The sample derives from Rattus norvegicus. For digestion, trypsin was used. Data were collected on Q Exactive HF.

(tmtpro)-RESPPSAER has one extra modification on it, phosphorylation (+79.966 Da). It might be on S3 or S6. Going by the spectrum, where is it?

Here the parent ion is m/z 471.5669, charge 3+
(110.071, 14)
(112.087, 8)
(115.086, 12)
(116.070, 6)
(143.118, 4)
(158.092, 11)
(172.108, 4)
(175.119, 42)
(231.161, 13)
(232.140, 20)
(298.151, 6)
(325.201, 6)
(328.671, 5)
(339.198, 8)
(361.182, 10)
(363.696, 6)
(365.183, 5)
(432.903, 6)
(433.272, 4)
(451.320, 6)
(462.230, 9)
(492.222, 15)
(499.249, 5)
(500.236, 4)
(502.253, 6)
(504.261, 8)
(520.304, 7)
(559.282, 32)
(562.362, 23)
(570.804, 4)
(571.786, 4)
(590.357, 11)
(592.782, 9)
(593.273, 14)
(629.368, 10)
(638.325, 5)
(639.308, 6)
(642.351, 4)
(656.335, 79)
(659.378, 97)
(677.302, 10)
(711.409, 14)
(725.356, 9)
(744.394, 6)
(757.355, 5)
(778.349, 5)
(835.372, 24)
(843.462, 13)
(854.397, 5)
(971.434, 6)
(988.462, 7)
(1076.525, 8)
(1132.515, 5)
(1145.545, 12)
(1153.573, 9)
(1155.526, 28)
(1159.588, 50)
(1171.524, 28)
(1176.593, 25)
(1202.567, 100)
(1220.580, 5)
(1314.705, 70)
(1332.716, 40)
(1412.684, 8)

The site turns out to be S3: (tmtpro)-RES(ph)PPSAER. It is S3, and not S6, that fits y4+ at 462.230, y5+ at 559.282 and y6+ at 656.335.

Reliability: 99%
Fragment ions:
* 659.378 = b3-H3PO4+
* 656.335 = y6+
* 175.119 = y1+
* 559.282 = y5+
* 562.362 = a2+
* 231.161 = b1++
* 158.092 = y1-NH3+
* 590.357 = b2+
* 462.230 = y4+
* 725.356 = y7-H3PO4+
* 1412.684 = precursor+
* 112.087 = immonium R-NH3
* 639.308 = y6-NH3+
* 638.325 = y6-H2O+
* 328.671 = y6++
* 757.355 = b3+
* 570.804 = b8-H3PO4++